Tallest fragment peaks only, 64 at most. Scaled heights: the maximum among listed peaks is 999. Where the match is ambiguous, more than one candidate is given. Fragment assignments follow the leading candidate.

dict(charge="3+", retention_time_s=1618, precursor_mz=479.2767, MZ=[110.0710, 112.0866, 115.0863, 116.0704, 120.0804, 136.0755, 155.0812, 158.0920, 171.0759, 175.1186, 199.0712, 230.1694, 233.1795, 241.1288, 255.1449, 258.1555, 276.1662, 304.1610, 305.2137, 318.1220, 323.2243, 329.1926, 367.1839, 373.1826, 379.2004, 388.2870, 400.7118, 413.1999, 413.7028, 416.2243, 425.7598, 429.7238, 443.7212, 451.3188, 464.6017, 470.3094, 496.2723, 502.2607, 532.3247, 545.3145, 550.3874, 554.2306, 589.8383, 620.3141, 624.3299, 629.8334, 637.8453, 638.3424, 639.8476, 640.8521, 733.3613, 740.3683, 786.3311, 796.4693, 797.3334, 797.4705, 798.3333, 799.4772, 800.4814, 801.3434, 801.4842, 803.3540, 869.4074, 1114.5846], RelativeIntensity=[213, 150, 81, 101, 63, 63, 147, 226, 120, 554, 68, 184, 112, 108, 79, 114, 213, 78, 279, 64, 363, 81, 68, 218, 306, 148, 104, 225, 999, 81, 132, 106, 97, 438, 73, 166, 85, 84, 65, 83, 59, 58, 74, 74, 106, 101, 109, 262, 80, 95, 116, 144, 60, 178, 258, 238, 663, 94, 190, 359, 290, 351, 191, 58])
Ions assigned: 112.0866 (R-NH3 immonium), 241.1288 (b2-NH3), 258.1555 (b2), 305.2137 (cleaved tag), 373.1826 (b3), 379.2004 (b6++), 443.7212 (b7++), 451.3188 (y1), 532.3247 (y6++), 550.3874 (y2), 589.8383 (y7++), 740.3683 (b6-NH3), 869.4074 (b7-NH3)
Likeliest peptide: TRDRLDEVK(tmtpro)
Conf.: very high
PTMs: a TMTpro tag on K9; Formula: C54[13C]7H107N17[15N]2O20; Monoisotopic mass: 1434.8115 Da; Matched intensity: 20%; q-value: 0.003; Protein: Apolipoprotein E (APOE, P02649); Position in protein: 243-251; Species: Homo sapiens; Measured neutral mass: 1434.808 Da; Stretches of unproven order: T1-R2, R4-D6

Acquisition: Species sampled: Homo sapiens. Protein cleavage by trypsin. The instrument was Orbitrap Exploris 480, and the fragmentation method was HCD.